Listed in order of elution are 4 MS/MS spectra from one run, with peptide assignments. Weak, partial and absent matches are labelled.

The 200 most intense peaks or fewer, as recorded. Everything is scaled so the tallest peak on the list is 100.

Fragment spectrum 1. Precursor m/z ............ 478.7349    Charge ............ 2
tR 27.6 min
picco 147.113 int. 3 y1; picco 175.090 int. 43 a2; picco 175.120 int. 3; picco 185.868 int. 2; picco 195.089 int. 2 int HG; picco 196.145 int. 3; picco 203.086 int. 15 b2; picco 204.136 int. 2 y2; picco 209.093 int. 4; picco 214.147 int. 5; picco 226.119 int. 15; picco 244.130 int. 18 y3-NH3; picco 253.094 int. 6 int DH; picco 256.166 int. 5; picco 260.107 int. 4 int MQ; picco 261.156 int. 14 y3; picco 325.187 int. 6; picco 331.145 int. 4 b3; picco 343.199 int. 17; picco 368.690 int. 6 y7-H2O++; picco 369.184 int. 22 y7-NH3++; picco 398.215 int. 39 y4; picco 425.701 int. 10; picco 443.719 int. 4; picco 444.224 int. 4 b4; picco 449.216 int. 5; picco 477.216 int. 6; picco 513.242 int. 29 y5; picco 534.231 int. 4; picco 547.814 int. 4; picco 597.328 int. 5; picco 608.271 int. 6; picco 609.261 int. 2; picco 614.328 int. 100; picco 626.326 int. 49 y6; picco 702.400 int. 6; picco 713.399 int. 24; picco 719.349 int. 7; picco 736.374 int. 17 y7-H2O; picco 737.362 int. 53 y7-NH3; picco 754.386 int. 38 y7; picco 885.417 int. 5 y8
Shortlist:
  AMQIDHGGK | 0.99
Theoretical neutral mass: 955.4546 Da
Bond coverage: 8 of 8
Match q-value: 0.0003

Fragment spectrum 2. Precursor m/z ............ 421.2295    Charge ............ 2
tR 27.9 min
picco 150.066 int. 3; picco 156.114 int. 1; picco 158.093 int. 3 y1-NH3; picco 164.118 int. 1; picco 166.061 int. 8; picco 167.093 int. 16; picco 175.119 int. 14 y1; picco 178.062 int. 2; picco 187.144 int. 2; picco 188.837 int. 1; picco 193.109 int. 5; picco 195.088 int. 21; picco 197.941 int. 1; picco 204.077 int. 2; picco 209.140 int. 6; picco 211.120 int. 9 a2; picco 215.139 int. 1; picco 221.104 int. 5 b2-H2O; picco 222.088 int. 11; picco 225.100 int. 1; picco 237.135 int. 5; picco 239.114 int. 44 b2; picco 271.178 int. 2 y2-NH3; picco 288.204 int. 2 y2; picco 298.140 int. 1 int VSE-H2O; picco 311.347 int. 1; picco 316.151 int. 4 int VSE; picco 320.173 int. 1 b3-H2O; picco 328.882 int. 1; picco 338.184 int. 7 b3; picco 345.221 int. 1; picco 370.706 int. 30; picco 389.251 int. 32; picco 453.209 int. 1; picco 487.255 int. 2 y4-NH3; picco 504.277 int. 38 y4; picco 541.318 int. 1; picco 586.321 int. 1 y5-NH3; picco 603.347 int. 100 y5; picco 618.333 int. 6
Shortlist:
  HTVSELR | 0.65
  THVSELR | 0.30
These differ by one swap of neighbours.

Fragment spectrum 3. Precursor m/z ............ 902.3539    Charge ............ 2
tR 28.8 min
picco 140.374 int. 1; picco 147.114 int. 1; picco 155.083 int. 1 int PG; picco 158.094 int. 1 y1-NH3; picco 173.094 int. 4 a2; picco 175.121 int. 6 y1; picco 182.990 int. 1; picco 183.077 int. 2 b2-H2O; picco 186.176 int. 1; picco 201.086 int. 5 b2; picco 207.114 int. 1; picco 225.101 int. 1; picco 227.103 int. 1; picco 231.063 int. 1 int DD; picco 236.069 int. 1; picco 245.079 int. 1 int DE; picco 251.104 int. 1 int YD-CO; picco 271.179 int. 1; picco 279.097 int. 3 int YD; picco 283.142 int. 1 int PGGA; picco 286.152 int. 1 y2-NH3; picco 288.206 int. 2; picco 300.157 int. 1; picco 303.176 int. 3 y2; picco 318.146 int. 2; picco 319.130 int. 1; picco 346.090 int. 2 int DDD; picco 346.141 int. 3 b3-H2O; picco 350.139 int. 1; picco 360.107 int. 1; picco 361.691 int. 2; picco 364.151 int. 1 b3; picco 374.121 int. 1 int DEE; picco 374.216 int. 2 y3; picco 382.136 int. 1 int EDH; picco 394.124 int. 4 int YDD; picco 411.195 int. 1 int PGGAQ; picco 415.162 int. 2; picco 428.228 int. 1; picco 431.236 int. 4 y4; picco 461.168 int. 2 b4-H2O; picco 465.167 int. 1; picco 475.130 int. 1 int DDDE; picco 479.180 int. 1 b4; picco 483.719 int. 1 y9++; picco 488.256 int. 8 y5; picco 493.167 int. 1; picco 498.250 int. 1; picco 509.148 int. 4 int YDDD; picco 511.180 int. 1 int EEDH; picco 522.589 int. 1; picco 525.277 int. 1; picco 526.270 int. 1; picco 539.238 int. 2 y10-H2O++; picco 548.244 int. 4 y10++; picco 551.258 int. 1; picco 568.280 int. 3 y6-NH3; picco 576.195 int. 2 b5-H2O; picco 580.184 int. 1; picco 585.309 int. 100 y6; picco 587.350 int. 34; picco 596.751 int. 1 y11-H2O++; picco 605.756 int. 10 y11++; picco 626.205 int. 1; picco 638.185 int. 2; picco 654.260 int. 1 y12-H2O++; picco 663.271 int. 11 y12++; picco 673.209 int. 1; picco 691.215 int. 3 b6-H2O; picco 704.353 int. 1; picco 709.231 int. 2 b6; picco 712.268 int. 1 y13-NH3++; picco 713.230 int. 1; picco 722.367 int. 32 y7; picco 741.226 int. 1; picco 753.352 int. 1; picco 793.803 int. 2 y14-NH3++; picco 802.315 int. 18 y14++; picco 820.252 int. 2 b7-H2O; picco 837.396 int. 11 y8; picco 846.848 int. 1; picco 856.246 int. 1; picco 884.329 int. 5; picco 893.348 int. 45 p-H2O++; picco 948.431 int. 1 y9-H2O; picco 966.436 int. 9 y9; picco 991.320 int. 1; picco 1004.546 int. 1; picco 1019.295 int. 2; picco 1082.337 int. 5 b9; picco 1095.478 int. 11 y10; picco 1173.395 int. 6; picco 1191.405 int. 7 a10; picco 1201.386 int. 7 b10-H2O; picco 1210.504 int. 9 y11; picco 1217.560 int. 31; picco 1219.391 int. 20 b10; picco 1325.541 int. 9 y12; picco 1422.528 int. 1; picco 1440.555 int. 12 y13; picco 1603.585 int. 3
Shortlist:
  EAYDDDEEDHPGGAQR | 0.99
Theoretical neutral mass: 1802.6980 Da
Bond coverage: 14 of 15
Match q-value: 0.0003

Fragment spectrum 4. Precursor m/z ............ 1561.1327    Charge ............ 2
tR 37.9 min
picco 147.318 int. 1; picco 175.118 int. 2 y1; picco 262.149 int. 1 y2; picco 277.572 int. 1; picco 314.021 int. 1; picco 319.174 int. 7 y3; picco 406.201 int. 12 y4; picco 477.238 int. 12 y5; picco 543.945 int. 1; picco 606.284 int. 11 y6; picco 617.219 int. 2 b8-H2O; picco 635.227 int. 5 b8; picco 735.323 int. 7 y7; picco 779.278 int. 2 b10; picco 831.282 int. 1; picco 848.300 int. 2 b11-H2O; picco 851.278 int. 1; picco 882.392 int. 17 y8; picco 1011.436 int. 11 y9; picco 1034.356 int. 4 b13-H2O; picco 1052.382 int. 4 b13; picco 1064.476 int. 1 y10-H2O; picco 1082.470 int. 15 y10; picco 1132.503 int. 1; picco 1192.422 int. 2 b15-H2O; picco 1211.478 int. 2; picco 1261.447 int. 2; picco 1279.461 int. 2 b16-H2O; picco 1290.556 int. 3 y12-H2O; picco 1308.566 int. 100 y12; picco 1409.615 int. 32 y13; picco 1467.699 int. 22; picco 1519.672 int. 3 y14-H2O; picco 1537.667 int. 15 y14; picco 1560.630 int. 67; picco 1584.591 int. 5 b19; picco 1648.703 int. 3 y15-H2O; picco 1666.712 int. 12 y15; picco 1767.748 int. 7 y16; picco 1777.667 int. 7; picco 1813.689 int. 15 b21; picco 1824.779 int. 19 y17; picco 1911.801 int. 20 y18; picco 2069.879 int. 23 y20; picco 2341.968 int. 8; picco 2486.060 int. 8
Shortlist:
  GSGSSGSDGSSGEGTSGTEQTPEAEFEEASGSR | 0.99
Theoretical neutral mass: 3120.2512 Da
Bond coverage: 20 of 32
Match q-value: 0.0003

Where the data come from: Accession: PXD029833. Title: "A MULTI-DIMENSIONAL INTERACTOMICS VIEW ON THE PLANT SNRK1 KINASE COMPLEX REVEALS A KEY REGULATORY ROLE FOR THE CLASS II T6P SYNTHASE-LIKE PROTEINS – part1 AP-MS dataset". The sample was taken from Arabidopsis thaliana. Digest: trypsin.